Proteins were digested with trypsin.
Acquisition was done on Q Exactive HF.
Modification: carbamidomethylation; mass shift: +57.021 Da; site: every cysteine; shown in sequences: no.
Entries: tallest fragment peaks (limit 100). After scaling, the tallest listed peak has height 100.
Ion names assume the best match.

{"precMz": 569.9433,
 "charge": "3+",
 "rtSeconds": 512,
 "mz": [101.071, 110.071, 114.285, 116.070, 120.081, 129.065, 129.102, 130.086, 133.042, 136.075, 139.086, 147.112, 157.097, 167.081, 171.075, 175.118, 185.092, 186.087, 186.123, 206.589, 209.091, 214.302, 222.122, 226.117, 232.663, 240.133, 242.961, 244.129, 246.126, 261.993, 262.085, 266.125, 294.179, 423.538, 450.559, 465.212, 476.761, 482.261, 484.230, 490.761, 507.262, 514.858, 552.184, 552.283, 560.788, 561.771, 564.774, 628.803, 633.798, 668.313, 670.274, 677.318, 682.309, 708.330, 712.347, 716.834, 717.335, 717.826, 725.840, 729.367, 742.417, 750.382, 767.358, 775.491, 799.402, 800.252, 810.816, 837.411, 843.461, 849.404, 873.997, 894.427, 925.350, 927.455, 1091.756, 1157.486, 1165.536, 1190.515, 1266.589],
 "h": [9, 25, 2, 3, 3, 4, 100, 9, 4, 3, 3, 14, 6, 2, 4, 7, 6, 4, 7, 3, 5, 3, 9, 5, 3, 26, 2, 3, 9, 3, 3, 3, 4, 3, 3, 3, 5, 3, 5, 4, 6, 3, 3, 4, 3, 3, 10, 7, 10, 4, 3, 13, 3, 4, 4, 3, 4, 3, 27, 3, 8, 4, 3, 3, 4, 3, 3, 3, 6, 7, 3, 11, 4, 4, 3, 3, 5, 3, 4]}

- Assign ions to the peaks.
  Imm-Q 101.071
Imm-H 110.071
Imm-F 120.081
y1-H2O 129.102
y1-NH3 130.086
y1 147.112
b2-H2O 240.133
y2 294.179
y4 482.261
y13³⁺ 484.230
y11²⁺ 633.798
y12-H2O²⁺ 668.313
y12²⁺ 677.318
y6 712.347
y13-H2O²⁺ 716.834
y13-H2O²⁺ iso1 717.335
y13²⁺ 725.840
y7 849.404
y10 1165.536
y11 1266.589

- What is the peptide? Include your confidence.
  EKPSTSTQHETTSFK (confidence 0.99)